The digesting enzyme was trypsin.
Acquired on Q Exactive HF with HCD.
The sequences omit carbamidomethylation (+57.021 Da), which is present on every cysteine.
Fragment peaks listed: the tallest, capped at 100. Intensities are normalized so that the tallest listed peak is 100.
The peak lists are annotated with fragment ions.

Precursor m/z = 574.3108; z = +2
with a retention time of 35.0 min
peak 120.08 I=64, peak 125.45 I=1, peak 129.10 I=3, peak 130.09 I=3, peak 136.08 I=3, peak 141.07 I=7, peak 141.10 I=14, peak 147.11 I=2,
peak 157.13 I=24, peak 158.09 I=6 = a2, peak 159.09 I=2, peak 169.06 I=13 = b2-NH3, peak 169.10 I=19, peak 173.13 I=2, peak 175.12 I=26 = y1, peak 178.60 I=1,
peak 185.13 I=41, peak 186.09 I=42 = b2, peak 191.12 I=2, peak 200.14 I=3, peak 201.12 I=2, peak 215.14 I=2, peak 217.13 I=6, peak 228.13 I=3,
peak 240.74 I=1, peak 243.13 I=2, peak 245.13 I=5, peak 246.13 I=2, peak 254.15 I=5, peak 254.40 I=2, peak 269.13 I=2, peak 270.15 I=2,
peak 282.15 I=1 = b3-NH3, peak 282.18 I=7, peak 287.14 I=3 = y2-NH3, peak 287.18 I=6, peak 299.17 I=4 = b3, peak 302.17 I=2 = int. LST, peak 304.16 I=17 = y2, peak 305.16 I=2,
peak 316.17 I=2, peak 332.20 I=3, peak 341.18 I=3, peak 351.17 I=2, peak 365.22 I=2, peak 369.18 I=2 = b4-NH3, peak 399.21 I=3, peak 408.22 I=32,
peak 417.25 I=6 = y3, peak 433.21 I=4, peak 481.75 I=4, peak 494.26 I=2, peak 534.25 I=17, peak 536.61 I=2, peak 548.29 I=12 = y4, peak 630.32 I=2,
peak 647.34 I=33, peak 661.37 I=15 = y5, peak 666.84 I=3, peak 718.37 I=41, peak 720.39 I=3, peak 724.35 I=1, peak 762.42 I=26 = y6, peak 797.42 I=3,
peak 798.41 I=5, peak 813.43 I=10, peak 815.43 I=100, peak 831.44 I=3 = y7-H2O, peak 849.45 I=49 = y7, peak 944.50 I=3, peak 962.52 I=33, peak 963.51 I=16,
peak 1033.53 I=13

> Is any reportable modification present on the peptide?
No reportable modification.

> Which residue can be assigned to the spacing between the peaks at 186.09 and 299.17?
The separation is 113.08, consistent with leucine or isoleucine (L/I) at residue mass 113.08.

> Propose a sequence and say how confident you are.
ANLSTLMLER (prob. 99%)

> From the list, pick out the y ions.
y1, y2, y3, y4, y5, y6 and y7.

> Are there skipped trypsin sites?
Zero.

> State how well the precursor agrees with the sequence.
The error is +0.3 ppm relative to the theoretical m/z of 574.3106.